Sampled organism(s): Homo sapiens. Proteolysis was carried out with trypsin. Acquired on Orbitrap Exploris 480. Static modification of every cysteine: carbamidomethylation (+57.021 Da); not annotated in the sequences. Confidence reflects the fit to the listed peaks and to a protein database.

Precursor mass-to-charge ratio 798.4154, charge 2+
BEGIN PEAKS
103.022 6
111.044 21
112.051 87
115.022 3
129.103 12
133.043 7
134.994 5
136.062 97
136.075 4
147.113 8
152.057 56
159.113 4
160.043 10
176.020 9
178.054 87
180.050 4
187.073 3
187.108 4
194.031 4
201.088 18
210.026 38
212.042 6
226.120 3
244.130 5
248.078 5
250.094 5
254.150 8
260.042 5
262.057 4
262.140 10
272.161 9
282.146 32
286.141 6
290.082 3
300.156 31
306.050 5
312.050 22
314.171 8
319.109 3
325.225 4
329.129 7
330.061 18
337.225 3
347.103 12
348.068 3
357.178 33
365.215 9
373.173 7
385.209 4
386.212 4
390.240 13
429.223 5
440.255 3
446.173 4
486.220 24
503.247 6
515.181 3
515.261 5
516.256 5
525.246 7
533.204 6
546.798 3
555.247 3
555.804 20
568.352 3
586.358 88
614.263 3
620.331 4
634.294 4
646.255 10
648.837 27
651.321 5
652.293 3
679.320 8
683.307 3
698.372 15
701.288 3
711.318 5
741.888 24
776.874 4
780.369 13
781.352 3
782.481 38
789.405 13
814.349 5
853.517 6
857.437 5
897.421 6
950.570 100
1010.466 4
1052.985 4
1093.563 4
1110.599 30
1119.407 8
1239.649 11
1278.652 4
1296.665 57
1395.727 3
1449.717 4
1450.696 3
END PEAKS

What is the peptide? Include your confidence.
1. [Acetyl]-ASVGECPAPVPVKDK	0.99

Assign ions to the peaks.
950.570 is y9 | 586.358 is y5 | 1296.665 is y12 | 782.481 is y7 | 357.178 is b4 | 282.146 is b3-H2O | 300.156 is b3 | 1110.599 is y10 | 648.837 is y12++ | 741.888 is y14++ | 486.220 is b5 | 555.804 is y10++ | 201.088 is b2 | 698.372 is y13++ | 789.405 is parent-H2O++ | 390.240 is y3 | 129.103 is y1-H2O | 347.103 is internal GEC | 1239.649 is y11 | 262.140 is y2 | 646.255 is b6 | 272.161 is a3 | 147.113 is y1 | 133.043 is immonium C(cam) | 329.129 is internal CPA | 373.173 is internal SVGE | 286.141 is internal VGE | 853.517 is y8 | 244.130 is y2-H2O | 814.349 is b8 | 1010.466 is b10 | 187.108 is internal SV | 325.225 is internal PVK | 159.113 is internal SV-CO | 446.173 is internal VGEC | 620.331 is y11++ | 1449.717 is b14 | 1278.652 is y12-H2O | 187.073 is internal GE | 568.352 is y5-H2O | 290.082 is internal EC | 1395.727 is y13 | 546.798 is y10-H2O++ | 440.255 is internal PVKD

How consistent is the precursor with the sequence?
Error in ppm: +8.6 (calculated m/z 798.4085).

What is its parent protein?
ATP synthase F(0) complex subunit f, mitochondrial (ATP5MF, P56134), residues 2 to 16.

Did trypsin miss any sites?
Count: 1. Location: after K13.

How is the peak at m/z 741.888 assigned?
Ion y14++ is the peak at m/z 741.888: the last 14 residues (SVGECPAPVPVKDK), charge 2+.